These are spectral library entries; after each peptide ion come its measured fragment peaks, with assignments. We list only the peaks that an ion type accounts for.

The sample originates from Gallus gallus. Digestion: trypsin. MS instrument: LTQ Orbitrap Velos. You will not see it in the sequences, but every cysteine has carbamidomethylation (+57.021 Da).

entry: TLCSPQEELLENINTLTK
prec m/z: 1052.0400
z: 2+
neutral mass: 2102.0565
mz | intensity | Ion
----- | ----- | -----
1641.866 | 100 | y14
1045.586 | 47 | y9
129.103 | 47 | y1-H2O
133.043 | 45 | imm C(cam)
215.139 | 39 | b2
187.144 | 39 | a2
932.503 | 33 | y8
147.113 | 31 | y1
1158.680 | 29 | y10
803.468 | 29 | y7
576.338 | 23 | y5
1416.762 | 19 | y12
1624.837 | 19 | y14-NH3
1287.725 | 19 | y11
248.161 | 19 | y2
101.072 | 18 | imm Q
375.168 | 18 | b3
1728.908 | 17 | y15
102.055 | 16 | imm E
355.160 | 14 | int(PQE)
462.200 | 14 | b4
130.086 | 14 | y1-NH3
484.205 | 12 | int(PQEE)
Confidence in the match: firm

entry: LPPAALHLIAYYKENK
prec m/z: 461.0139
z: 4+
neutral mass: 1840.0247
mz | intensity | Ion
----- | ----- | -----
1630.896 | 100 | y14
1727.949 | 84 | y15
110.072 | 49 | imm H
915.456 | 39 | y7
129.102 | 35 | y1-H2O
136.076 | 35 | imm Y
183.149 | 32 | a2
603.361 | 30 | int(PAALHL)
490.277 | 29 | int(PAALH)
1533.839 | 22 | y13
587.330 | 22 | int(PPAALH)
844.419 | 20 | y6
1278.685 | 19 | y10
1028.538 | 19 | y8
700.413 | 15 | b7
211.144 | 15 | b2
261.157 | 15 | y2
147.113 | 14 | y1
1462.801 | 13 | y12
681.359 | 12 | y5
518.294 | 10 | y4
450.273 | 9 | b5
322.189 | 8 | int(ALH)
240.134 | 8 | int(PAA)
130.087 | 8 | y1-NH3
576.654 | 7 | y15+++
Confidence in the match: firm

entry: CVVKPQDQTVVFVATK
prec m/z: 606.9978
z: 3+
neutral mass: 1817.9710
mz | intensity | Ion
----- | ----- | -----
232.112 | 100 | a2
129.102 | 84 | y1-H2O
1332.717 | 66 | y12
664.403 | 49 | y6
120.081 | 47 | imm F
260.107 | 40 | b2
226.119 | 30 | int(PQ)
1038.501 | 30 | b9-H2O
565.336 | 28 | y5
101.071 | 26 | imm Q
763.476 | 25 | y7
147.113 | 24 | y1
133.043 | 22 | a1
864.522 | 22 | y8
1559.886 | 21 | y14
1460.810 | 19 | y13
319.198 | 17 | y3
1107.595 | 15 | y10
248.161 | 14 | y2
130.087 | 14 | y1-NH3
1314.706 | 14 | y12-H2O
418.267 | 12 | y4
359.175 | 11 | b3
201.123 | 10 | y4-NH3++
827.403 | 8 | b7
228.170 | 7 | int(VK)
478.242 | 7 | b8++
578.290 | 7 | b10++
Confidence in the match: firm

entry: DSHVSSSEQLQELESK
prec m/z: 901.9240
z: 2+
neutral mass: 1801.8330
mz | intensity | Ion
----- | ----- | -----
1802.835 | 100 | precursor
1364.657 | 33 | y12
340.125 | 32 | b3
439.193 | 19 | b4
1463.712 | 14 | y13
1600.782 | 13 | y14
110.072 | 11 | imm H
129.102 | 10 | y1-H2O
234.145 | 9 | y2
1277.619 | 9 | y11
322.114 | 8 | b3-H2O
892.910 | 6 | precursor-H2O++
411.197 | 5 | a4
733.364 | 5 | y6
476.273 | 4 | y4
605.317 | 4 | y5
526.227 | 4 | b5
957.385 | 3 | b9
147.112 | 3 | y1
1569.673 | 3 | b14
237.133 | 3 | int(HV)
844.395 | 3 | y15++
1070.467 | 3 | b10
363.186 | 2 | y3
1198.521 | 2 | b11
1327.561 | 2 | b12
209.139 | 2 | int(HV-CO)
345.176 | 2 | y3-H2O
130.086 | 1 | y1-NH3
1103.557 | 1 | y9
102.055 | 1 | imm E
829.324 | 1 | b8
Confidence in the match: firm